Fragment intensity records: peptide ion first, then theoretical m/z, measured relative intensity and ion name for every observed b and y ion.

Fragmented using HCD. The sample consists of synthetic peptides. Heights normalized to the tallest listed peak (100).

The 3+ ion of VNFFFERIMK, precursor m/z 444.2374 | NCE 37
• 147.1128:37 y1
• 214.1186:24 b2
• 278.1533:12 y2
• 361.1870:6 b3
• 391.2374:8 y3
• 412.2284:8 y6^2
• 485.7626:9 y7^2
• 547.3384:15 y4
• 676.3810:39 y5
• 823.4495:100 y6
• 970.5179:54 y7

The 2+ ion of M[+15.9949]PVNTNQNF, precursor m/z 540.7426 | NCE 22
• 166.0863:82 y1
• 245.0954:12 b2
• 280.1292:62 y2
• 344.1638:22 b3
• 458.2068:69 b4
• 559.2545:31 b5
• 673.2974:72 b6
• 801.3560:100 b7
• 915.3989:66 b8

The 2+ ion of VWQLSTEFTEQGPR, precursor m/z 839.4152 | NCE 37
• 175.1190:5 y1
• 272.1717:9 y2
• 286.1550:77 b2
• 329.1932:21 y3
• 414.2136:38 b3
• 457.2518:34 y4
• 527.2977:4 b4
• 586.2944:13 y5
• 614.3297:1 b5
• 687.3420:25 y6
• 834.4105:47 y7
• 963.4531:30 y8
• 1064.5007:40 y9
• 1151.5327:100 y10
• 1221.5786:1 b10
• 1264.6168:62 y11
• 1392.6754:24 y12